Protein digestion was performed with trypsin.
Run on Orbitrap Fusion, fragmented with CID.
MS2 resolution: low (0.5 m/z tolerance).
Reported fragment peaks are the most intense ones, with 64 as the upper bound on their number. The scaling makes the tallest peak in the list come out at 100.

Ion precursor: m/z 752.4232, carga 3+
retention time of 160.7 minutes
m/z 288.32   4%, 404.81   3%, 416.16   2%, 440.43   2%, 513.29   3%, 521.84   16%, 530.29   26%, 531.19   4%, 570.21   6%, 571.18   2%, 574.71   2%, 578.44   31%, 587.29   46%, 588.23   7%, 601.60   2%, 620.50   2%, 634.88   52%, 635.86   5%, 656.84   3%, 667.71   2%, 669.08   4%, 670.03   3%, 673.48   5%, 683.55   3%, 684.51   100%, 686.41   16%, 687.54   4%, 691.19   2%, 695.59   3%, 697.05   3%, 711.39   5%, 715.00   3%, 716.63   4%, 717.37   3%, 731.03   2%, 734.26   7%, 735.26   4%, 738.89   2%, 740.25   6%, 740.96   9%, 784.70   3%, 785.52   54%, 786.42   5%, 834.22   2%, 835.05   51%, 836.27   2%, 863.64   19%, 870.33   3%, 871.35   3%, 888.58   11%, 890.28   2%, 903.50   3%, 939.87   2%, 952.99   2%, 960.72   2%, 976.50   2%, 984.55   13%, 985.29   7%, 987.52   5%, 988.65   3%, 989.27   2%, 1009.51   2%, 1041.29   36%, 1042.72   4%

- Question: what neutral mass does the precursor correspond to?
  Evaluating 3 × (m/z − 1.00728) gives 2254.248 Da.

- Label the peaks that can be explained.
  288.32 → y2 +LR
530.29 → y4 +NQ
587.29 → y5 +G
686.41 → y6 +V
888.58 → y8 +MA
987.52 → y9 +V
711.39 → b5
521.84 → b8++ +PAY
578.44 → b9++ +L
634.88 → b10++ +L
684.51 → b11++ +V
785.52 → b13++ +MA
835.05 → b14++ +V
863.64 → b15++ +G
984.55 → b17++ +NQ
1041.29 → b18++ +L
513.29 → y4-NH3
740.96 → b12-H2O++
531.19 → y4 isotope
588.23 → y5 isotope
687.54 → y6 isotope
988.65 → y9 isotope

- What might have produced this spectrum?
  - (tmt)-AAPQNPAYLLVMAVGNQLR [99%]

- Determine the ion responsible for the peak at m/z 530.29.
  What appears at m/z 530.29 is y4, namely the last 4 residues (NQLR), charge 1+.

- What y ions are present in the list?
  y2, y4, y5, y6, y8 and y9.

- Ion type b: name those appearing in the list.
  b5, b8, b9, b10, b11, b13, b14, b15, b17 and b18.

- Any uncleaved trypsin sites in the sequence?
  None were missed.